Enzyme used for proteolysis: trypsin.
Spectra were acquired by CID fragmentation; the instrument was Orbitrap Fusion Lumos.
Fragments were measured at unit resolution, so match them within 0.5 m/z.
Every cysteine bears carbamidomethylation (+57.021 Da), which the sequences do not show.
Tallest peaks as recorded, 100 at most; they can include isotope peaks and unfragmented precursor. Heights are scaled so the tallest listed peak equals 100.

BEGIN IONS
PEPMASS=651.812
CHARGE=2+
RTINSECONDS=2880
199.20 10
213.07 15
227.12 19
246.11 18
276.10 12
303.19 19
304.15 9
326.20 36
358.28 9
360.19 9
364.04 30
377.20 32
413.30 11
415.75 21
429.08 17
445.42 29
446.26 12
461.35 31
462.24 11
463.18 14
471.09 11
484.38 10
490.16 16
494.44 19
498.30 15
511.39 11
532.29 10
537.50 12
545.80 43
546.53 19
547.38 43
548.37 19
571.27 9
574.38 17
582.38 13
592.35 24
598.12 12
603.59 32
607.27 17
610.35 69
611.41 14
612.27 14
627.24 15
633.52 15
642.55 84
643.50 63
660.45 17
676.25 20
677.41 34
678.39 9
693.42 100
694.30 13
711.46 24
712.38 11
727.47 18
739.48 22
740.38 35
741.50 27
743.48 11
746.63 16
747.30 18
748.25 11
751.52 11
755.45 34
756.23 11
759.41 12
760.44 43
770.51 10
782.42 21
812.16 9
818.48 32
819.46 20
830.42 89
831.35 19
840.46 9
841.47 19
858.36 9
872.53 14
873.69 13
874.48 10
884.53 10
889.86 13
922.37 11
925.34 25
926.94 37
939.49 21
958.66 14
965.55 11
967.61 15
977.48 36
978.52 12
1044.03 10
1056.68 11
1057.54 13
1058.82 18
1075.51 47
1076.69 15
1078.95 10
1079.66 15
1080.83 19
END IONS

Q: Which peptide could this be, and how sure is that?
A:
1. PDLFHTEVCGK	0.99

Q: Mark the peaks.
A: 463.18 [y4+] | 592.35 [y5+] | 693.42 [y6+] | 830.42 [y7+] | 415.75 [y7++] | 977.48 [y8+] | 545.80 [y9++] | 603.59 [y10++] | 213.07 [b2+] | 326.20 [b3+] | 610.35 [b5+] | 711.46 [b6+] | 840.46 [b7+] | 939.49 [b8+] | 642.55 [precursor-H2O++] | 611.41 [b5+ isotope] | 694.30 [y6+ isotope] | 712.38 [b6+ isotope] | 831.35 [y7+ isotope] | 978.52 [y8+ isotope]

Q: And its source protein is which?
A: Malate dehydrogenase (H641_08667, U1GAN0), residues 204 to 214; number of other genes with the same peptide: 1.

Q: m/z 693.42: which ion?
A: You are looking at y6+ at m/z 693.42, which corresponds to the last 6 residues (TEVCGK), charge 1+.

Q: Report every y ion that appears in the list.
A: y4, y5, y6, y7, y8, y9 and y10.

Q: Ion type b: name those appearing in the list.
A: b2, b3, b5, b6, b7 and b8.